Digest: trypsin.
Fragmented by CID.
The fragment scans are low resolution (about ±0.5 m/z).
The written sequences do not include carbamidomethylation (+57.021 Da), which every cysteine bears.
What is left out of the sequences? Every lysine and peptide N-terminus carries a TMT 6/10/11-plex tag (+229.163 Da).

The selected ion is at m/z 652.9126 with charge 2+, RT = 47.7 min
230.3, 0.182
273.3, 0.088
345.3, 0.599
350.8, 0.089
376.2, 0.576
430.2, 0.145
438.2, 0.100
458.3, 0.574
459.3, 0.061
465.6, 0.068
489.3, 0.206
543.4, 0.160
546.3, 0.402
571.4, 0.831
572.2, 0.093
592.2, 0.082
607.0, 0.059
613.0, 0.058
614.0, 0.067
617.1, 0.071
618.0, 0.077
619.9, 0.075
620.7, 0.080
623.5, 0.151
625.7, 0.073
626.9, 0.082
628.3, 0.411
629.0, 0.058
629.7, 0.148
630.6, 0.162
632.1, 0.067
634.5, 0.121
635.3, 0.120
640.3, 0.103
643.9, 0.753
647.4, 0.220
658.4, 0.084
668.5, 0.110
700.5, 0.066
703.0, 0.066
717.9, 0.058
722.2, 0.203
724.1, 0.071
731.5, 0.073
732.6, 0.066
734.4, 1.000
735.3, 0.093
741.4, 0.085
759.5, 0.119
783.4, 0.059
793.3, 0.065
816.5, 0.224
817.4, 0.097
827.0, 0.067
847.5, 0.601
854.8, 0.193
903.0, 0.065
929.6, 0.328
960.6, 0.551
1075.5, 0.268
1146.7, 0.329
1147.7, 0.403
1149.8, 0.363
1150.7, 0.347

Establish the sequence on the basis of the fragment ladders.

The precursor sits at m/z 652.9126 with charge 2+, so the neutral mass is 1303.811 Da.

From the C-terminus, the y series, with water plus one proton (19.018) as its origin:
y1 376.2: +357.2 = K(+229.16)
y2 489.3: +113.1 = L/I
y3 546.3: +57.0 = G
y4 647.4: +101.1 = T
y5 734.4: +87.0 = S
y6 847.5: +113.1 = L/I
y7 960.6: +113.1 = L/I
From: last y ion; to: whole peptide (MH+); difference: 344.2 = D with the terminal +229.16

From a start of one proton (1.007), the b ions read from the N-terminal end:
b1 345.3: +344.3 = D with the terminal +229.16
b2 458.3: +113.0 = L/I
b3 571.4: +113.1 = L/I
b4 658.4: +87.0 = S
b5 759.5: +101.1 = T
b6 816.5: +57.0 = G
b7 929.6: +113.1 = L/I
End of the b ladder to MH+ - H2O: 357.2 = K(+229.16)

Spectrum assigned to DLISTGIK (calc. 1303.812 Da). Note that the steps do not separate L from I.

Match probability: 0.99
Fragment matches: y1 = 376.2 | y2 = 489.3 | y3 = 546.3 | y4 = 647.4 | y5 = 734.4 | y6 = 847.5 | y7 = 960.6 | b1 = 345.3 | b2 = 458.3 | b3 = 571.4 | b4 = 658.4 | b5 = 759.5 | b6 = 816.5 | b7 = 929.6 | b4-H2O = 640.3 | b5-H2O = 741.4 | a2 = 430.2 | a3 = 543.4 | a5 = 731.5 | parent-H2O++ = 643.9 | b2 isotope = 459.3 | b3 isotope = 572.2 | y5 isotope = 735.3 | b6 isotope = 817.4